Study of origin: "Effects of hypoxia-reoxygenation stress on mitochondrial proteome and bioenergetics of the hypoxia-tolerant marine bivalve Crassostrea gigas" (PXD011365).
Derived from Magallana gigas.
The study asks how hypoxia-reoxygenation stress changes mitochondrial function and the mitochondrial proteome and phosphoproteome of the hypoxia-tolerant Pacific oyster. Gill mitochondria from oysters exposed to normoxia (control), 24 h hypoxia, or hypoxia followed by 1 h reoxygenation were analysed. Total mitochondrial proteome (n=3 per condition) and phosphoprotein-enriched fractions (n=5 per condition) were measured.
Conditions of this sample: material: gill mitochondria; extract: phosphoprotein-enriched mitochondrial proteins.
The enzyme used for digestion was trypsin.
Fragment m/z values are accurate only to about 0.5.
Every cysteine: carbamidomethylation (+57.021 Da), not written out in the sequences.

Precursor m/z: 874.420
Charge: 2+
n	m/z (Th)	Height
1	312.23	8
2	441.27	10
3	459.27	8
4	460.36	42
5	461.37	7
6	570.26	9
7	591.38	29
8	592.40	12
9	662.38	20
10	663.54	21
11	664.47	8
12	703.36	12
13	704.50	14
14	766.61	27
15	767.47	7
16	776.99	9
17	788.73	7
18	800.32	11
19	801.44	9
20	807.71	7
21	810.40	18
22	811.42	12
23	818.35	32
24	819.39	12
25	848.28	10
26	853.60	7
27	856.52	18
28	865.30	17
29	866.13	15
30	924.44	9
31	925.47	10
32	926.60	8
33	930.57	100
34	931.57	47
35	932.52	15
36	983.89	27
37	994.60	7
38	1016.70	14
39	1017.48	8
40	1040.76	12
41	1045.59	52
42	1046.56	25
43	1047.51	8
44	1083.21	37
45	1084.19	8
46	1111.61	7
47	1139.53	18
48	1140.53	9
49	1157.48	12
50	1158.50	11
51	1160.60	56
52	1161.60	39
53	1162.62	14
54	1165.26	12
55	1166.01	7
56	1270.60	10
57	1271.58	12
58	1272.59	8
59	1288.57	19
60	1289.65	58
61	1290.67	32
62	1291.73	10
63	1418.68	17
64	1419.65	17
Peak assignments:
460.36	y4
591.38	y5
704.50	y6
930.57	y8
1045.59	y9
1160.60	y10
1289.65	y11
1418.68	y12
766.61	y13++
810.40	y14++
459.27	b4
703.36	b6
818.35	b7
1157.48	b10
1288.57	b11
312.23	b3-H2O
441.27	b4-H2O
570.26	b5-H2O
800.32	b7-H2O
1139.53	b10-H2O
1270.60	b11-H2O
865.30	prec-H2O++
461.37	y4 isotope
592.40	y5 isotope
819.39	b7 isotope
931.57	y8 isotope
1046.56	y9 isotope
1140.53	b10-H2O isotope
1158.50	b10 isotope
1161.60	y10 isotope
1290.67	y11 isotope
1419.65	y12 isotope
First choice: ESLEEDDPELMSIIK 99%
Modifications: none
Theoretical neutral mass: 1746.8233 Da
Matched intensity: 67%
Bond coverage: 10 of 14